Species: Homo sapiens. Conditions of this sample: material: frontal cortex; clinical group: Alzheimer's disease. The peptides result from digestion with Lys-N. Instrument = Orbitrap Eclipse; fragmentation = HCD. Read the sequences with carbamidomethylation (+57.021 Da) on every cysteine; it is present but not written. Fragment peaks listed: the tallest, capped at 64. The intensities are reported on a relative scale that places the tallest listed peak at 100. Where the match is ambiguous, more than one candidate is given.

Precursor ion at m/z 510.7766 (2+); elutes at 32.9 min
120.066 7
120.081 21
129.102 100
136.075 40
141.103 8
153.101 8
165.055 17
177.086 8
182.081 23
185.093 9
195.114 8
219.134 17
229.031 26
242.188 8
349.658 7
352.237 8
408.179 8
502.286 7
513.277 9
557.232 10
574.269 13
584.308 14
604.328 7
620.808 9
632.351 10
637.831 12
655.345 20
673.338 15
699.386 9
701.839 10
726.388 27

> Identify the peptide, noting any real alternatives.
KANAQAAALY (prob. 0.99)

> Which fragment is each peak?
m/z 182.081: y1+
m/z 513.277: b5+
m/z 584.308: b6+
m/z 655.345: b7+
m/z 726.388: b8+
m/z 136.075: Imm-Y

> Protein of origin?
Macrophage-capping protein (CAPG, P40121), residues 243 to 252.

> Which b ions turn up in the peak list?
b5, b6, b7 and b8.

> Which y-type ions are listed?
y1.

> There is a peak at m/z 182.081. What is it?
The ion y1+ gives the peak at m/z 182.081; it corresponds to the last residue (Y), charge 1+.